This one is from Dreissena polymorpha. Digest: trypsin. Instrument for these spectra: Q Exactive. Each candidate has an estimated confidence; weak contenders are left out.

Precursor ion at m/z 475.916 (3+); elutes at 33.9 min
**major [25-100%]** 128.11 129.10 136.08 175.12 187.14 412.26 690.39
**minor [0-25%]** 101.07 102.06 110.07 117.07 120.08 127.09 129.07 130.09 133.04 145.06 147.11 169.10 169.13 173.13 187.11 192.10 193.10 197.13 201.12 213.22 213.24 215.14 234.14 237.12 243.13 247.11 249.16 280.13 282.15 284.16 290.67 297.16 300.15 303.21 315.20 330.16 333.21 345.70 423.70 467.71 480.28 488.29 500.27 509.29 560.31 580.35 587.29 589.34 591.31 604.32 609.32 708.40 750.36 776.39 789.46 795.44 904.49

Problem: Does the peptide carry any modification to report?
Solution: No, there is none to report.

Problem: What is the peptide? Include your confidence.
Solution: SGYTLDVTTGQRK
Probability correct: 0.99

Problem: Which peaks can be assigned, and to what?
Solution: 136.08 immonium Y, 129.10 y1-H2O, 690.39 y6, 904.49 y8, 147.11 y1, 101.07 immonium Q, 589.34 y5, 130.09 y1-NH3, 117.07 a2, 488.29 y4, 145.06 b2, 330.16 internal TLD, 789.46 y7, 280.13 a3, 303.21 y2, 509.29 y9++, 345.70 y6++

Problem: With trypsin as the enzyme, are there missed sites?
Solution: The peptide has 1, after R12.